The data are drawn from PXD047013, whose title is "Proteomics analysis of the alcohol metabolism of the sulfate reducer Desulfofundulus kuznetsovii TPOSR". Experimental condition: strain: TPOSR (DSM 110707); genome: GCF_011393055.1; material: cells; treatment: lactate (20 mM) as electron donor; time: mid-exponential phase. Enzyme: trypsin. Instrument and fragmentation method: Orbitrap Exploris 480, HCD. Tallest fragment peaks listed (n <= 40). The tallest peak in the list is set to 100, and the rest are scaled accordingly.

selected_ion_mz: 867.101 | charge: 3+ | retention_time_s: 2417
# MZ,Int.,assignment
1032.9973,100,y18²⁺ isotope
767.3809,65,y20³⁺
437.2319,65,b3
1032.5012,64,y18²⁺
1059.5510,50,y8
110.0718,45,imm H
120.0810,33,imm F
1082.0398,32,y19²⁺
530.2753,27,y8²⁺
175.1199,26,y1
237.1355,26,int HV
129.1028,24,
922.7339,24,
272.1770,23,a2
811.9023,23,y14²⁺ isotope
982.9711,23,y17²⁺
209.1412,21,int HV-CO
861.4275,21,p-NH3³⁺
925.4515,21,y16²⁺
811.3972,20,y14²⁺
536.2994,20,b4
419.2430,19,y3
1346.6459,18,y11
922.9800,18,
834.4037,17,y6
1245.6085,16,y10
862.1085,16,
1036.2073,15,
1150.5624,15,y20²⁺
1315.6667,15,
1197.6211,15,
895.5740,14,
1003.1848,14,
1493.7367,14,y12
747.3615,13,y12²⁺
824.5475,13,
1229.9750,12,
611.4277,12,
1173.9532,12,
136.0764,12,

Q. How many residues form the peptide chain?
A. The peptide has 22 residues.

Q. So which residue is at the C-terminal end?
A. Arginine (R)

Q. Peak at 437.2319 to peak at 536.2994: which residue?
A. gap=99.0675; residue=valine (V); residue mass=99.0684

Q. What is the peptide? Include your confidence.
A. WLHVVDLDGAFTGEPKNWDMIR (99%)